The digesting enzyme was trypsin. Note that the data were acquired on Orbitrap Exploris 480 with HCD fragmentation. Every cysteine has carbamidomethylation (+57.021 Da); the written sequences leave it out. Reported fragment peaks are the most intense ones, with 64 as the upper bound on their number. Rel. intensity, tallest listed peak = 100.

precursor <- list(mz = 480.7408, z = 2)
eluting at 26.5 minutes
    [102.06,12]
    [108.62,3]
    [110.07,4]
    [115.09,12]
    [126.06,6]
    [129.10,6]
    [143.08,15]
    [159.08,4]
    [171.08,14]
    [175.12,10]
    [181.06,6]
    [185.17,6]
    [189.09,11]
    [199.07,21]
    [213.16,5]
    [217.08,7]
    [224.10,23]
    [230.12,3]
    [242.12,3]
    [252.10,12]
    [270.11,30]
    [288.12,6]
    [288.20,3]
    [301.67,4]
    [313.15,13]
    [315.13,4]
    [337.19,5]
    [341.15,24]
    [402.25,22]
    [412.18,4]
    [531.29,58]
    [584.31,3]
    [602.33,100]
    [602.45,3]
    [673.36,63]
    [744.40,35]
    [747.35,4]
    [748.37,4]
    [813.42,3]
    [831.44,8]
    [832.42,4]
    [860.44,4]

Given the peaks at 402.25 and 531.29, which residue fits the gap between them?
The difference is 129.04, which corresponds to glutamate (E), residue mass 129.04.

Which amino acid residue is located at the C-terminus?
R = arginine.

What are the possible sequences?
ESAAAENLR (near certain)

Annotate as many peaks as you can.
175.12 y1 | 288.20 y2 | 402.25 y3 | 531.29 y4 | 602.33 y5 | 301.67 y5^2 | 673.36 y6 | 337.19 y6^2 | 744.40 y7 | 831.44 y8 | 217.08 b2 | 288.12 b3 | 584.31 y5-H2O | 813.42 y8-H2O | 199.07 b2-H2O | 270.11 b3-H2O | 341.15 b4-H2O | 412.18 b5-H2O | 102.06 a1 | 189.09 a2 | 115.09 int AA-CO | 143.08 int AA | 159.08 int SA | 230.12 int SAA | 315.13 int AEN

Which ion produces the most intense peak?
The signal at m/z 602.33 corresponds to y5, namely the last 5 residues (AENLR), charge 1+.

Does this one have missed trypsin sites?
It has none.